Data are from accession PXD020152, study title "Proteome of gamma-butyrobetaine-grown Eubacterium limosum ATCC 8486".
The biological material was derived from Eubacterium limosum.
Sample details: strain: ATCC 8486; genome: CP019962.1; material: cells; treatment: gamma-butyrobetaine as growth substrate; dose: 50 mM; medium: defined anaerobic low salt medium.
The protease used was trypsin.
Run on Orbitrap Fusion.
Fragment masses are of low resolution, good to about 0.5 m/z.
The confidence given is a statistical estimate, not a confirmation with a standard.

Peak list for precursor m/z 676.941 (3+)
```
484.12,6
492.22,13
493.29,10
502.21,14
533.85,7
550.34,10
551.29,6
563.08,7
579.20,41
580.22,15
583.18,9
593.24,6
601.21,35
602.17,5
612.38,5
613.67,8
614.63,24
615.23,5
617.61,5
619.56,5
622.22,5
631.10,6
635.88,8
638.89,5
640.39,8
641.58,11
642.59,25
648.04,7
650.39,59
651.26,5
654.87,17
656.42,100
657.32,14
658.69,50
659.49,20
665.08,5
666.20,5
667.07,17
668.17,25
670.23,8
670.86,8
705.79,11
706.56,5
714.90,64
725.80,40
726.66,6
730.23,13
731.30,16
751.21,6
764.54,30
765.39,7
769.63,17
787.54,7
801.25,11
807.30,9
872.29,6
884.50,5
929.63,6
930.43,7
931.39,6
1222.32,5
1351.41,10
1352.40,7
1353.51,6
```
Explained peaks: 484.12 is b5-18; 492.22 is y4; 502.21 is b5; 550.34 is y9^2+; 579.20 is y5; 580.22 is y5 13C; 583.18 is b6-18; 601.21 is b6; 602.17 is b6 13C; 614.63 is y10^2+; 650.39 is y11^2+; 705.79 is y12-18^2+; 714.90 is y12^2+; 725.80 is b13^2+; 730.23 is b7; 764.54 is y13^2+; 769.63 is b14^2+; 801.25 is b8; 807.30 is y7; 884.50 is b16^2+; 930.43 is b9; 1222.32 is b11; 1351.41 is b12; 1352.40 is b12 13C
Match: GDDDVVEAEYEEVSDDDK
Probability correct: 99%
Close rivals: n/a
Mods: none
Chemical formula: C82H121N19O41
Calculated monoisotopic mass: 2027.7967 Da
Explained intensity: 49%
Backbone bonds with an ion: 10 of 17
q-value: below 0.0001
Protein match: Chaperone protein DnaK (dnaK, A0AAC9QTZ0)
Taxon: Eubacterium limosum
Stretches of unproven order: G1-V5, Y10-E11, D17-K18